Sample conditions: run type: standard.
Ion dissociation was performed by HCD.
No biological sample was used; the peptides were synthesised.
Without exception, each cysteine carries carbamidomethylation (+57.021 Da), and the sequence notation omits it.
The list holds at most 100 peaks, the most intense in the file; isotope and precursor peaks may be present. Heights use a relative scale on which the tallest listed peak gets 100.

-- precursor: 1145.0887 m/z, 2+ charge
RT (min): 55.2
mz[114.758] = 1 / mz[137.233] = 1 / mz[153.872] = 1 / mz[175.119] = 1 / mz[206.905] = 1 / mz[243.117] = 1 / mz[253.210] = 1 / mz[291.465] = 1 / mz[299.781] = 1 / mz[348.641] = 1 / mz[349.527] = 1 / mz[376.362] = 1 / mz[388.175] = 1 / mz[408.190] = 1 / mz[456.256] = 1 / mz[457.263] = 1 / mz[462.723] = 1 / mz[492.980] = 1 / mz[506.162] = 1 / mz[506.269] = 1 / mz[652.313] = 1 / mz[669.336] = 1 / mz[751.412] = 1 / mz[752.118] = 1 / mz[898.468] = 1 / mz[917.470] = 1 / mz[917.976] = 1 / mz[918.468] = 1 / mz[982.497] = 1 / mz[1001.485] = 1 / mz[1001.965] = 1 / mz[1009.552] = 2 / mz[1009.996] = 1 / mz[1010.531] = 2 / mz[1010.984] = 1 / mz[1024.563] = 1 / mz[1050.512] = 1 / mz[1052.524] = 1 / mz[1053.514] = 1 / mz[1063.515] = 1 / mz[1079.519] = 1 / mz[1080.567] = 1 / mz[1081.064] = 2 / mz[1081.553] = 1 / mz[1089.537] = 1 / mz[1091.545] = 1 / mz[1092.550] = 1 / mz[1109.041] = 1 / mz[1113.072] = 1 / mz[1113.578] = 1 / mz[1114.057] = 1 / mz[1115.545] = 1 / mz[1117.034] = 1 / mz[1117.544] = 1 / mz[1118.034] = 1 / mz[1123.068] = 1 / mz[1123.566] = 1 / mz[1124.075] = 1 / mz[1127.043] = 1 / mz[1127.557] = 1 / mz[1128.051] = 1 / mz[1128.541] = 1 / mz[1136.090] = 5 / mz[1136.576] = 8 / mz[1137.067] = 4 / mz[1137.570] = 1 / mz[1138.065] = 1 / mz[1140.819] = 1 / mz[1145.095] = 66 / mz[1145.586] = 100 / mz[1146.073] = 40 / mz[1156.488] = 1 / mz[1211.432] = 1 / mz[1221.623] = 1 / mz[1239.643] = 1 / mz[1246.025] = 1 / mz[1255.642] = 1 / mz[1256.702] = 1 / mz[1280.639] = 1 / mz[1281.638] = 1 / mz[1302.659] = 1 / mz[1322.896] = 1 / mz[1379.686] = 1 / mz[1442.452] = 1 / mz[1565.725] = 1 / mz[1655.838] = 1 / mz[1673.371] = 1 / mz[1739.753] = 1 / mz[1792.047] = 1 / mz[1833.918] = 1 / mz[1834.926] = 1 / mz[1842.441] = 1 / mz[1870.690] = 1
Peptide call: EGLRPPWSELDVGALYPFSR 90%
Monoisotopic mass: 2288.1590 Da; Error: +1.7 ppm; Bond coverage: 8 of 19; Neutral mass: 2288.163 Da; Order taken from the database: G2-R4, P5-E9, L10-D11, G13-L15, P17-S19
Fragment matches: 175.119 y1+, 506.269 y4+, 669.336 y5+, 1009.552 y9+, 1833.918 y16+, 917.470 y16++, 1080.567 y19++, 456.256 b4+, 1052.524 b9+, 1280.639 b11+, 1379.686 b12+, 652.313 y5-NH3+, 1136.090 parent-H2O++, 1136.576 parent-NH3++, 408.190 int. YPF, 457.263 b4+ iso1, 917.976 y16++ iso1, 1081.064 y19++ iso1, 1281.638 b11+ iso1, 1834.926 y16+ iso1